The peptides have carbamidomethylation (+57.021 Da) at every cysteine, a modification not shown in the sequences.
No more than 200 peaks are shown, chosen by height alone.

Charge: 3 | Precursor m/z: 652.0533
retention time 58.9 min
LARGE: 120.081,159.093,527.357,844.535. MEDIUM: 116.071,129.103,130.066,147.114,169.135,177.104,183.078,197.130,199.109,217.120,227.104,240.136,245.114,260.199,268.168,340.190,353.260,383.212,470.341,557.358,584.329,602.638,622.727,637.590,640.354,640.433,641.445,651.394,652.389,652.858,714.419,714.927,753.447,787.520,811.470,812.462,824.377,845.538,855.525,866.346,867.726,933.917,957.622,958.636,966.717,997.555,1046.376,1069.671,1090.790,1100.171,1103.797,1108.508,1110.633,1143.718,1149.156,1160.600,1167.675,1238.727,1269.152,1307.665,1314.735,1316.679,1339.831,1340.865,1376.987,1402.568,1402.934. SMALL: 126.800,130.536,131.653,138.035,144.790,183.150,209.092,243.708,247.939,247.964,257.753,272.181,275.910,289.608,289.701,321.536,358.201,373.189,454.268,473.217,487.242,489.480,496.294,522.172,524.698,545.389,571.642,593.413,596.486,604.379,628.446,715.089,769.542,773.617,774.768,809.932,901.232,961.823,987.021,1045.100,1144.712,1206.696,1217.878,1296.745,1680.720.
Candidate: [+42.0106]-TTIEKPVWLGFLGPIIK
Assignment confidence: 0.99
Chemical formula: C96H152N20O23; Monoisotopic mass: 1953.1339 Da; Precursor mass error: +2.1 ppm; Protein: Ceruloplasmin (CP, P00450); Residues: 82-98; Taxon: Homo sapiens; Order taken from the database: T1-T2, P6-V7, P14-I15
Matched peaks: 116.071 is a_1 | 120.081 is immonium F | 129.103 is y_1-18 | 147.114 is y_1 | 159.093 is immonium W | 169.135 is internal PV-28 | 197.130 is internal PV | 217.120 is a_2 | 227.104 is b_2-18 | 245.114 is b_2 | 260.199 is y_2 | 268.168 is internal LGP | 340.190 is b_3-18 | 358.201 is b_3 | 383.212 is internal PVW | 454.268 is internal EKPV | 470.341 is y_4 | 487.242 is b_4 | 496.294 is internal PVWL | 527.357 is y_5 | 584.329 is b_10(2+) | 640.433 is y_6 | 714.419 is b_12(2+) | 714.927 is b_12(2+) M+1 | 787.520 is y_7 | 811.470 is b_7 | 844.535 is y_8 | 845.538 is y_8 M+1 | 855.525 is y_15(2+) | 957.622 is y_9 | 997.555 is b_8 | 1110.633 is b_9 | 1143.718 is y_10 | 1144.712 is y_10 M+1 | 1314.735 is b_11 | 1339.831 is y_12

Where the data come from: The sample was obtained from Homo sapiens. The proteins underwent trypsin digestion. Fragmentation type: HCD.